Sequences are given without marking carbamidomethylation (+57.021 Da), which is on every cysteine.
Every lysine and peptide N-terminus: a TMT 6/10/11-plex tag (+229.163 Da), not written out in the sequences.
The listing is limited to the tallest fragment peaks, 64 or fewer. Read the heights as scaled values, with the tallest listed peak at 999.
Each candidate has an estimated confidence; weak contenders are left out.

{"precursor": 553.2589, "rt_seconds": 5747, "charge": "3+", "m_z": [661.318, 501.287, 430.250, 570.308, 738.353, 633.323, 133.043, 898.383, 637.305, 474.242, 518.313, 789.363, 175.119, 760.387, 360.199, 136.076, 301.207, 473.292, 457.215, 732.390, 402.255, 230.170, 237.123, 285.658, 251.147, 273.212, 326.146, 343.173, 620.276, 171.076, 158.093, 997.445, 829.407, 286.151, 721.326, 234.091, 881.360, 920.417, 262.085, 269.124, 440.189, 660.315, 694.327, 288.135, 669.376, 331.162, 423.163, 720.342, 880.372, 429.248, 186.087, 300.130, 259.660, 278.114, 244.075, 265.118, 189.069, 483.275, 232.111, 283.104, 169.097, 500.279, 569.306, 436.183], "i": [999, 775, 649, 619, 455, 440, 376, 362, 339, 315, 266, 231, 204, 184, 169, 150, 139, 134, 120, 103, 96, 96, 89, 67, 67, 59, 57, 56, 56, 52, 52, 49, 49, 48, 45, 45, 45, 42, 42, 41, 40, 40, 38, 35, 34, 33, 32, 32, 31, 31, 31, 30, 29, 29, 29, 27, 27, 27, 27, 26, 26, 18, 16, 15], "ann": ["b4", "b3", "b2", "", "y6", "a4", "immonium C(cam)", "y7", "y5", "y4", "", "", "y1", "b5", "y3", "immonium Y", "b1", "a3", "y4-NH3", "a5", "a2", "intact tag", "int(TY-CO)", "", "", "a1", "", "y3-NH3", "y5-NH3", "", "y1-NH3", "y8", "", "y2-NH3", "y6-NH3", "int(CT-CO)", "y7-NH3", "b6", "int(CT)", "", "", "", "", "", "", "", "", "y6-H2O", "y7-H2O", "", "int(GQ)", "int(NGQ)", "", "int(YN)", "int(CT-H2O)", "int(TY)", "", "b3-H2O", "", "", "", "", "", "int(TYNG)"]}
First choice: AEACVCTYNGQR - very strong, 99%
Matched intensity: 79%; Bonds covered: 10 of 11; Protein: Mucin-5AC (MUC5AC, P98088); Order not fixed by the main ion series: G10-Q11

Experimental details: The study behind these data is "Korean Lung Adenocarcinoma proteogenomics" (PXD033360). The sample comes from Homo sapiens. Sample details: material: lung tissue; clinical group: never-smoker lung adenocarcinoma without EGFR or ALK alteration; extract: tryptic peptides, high-pH reversed-phase fraction, global proteome; fraction: 20. Protease used: trypsin. Fragmentation by HCD; spectra measured on Q Exactive.